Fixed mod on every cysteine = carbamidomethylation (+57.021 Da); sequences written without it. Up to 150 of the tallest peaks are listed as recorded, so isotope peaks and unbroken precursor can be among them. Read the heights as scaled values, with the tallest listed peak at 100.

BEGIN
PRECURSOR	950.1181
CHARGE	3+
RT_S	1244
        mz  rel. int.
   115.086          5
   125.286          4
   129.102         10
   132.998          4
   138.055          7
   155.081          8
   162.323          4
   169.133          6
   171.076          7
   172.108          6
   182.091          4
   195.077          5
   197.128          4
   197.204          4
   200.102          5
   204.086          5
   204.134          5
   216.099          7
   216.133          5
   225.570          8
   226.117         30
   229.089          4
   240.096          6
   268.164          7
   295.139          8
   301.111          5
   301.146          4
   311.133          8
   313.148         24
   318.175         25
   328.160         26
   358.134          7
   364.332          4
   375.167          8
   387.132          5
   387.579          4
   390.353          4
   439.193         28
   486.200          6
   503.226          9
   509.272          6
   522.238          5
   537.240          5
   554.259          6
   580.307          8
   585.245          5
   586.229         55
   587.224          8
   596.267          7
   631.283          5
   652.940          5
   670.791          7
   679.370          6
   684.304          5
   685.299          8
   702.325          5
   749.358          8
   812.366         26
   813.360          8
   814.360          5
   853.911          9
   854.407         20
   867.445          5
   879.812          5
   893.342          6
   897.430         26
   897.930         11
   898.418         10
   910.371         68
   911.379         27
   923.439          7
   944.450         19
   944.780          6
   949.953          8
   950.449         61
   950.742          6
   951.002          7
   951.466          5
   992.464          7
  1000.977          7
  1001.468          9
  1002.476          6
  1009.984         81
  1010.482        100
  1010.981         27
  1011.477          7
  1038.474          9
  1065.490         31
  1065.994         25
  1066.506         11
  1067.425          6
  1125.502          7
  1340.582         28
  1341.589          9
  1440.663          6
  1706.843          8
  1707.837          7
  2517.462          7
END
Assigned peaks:
y19++ 13C 1010.482
y19++ 1009.984
y8 910.371
b5-NH3 586.229
y20-NH3++ 1065.490
QP internal 226.117
y12 1340.582
b4-NH3 439.193
y19++ 13C2 1010.981
y8 13C 911.379
b7-H2O 812.366
y17++ 897.430
b3 328.160
y20-NH3++ 13C 1065.994
y3 318.175
PQS internal 313.148
precursor-NH3+++ 944.450
y17++ 13C 897.930
y1-H2O 129.102
y12 13C 1341.589
y16++ 853.911
QQM[Oxidation]V internal 503.226
y9 1038.474
y16 1706.843
PQSPVA internal 580.307
QM[Oxidation]V internal 375.167
PG internal 155.081
PQS-H2O internal 295.139
b6-NH3 685.299
b3-NH3 311.133
y16 13C 1707.837
y5 596.267
PVA internal 268.164
y19++ 13C3 1011.477
y19-H2O++ 1000.977
y10 1125.502
QS internal 216.099
y12++ 670.791
PQSPV internal 509.272
precursor-NH3+++ 13C 944.780
y8-NH3 893.342
y10-H2O++ 554.259
PV-CO internal 169.133
a2 172.108
b6-H2O 684.304
b2 200.102
y2 204.134
SK internal 216.133
b6 702.325
b5-H2O 585.245
b2-H2O 182.091
PV internal 197.128
y3-NH3 301.146
Matches:
- QAQQM[Oxidation]VQPQSPVAVSQSKPGCYDNGK 99%
Mods: oxidation on M5; Chemical formula: C118H190N36O42S2; Calculated monoisotopic mass: 2847.3280 Da; Explained intensity: 73%; Bond coverage: 13 of 25

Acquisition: Species: Homo sapiens. Recorded for this sample: material: primary proximal tubular epithelial cells; method: SILAC spike-in (heavy reference), Q Exactive. These are HCD spectra.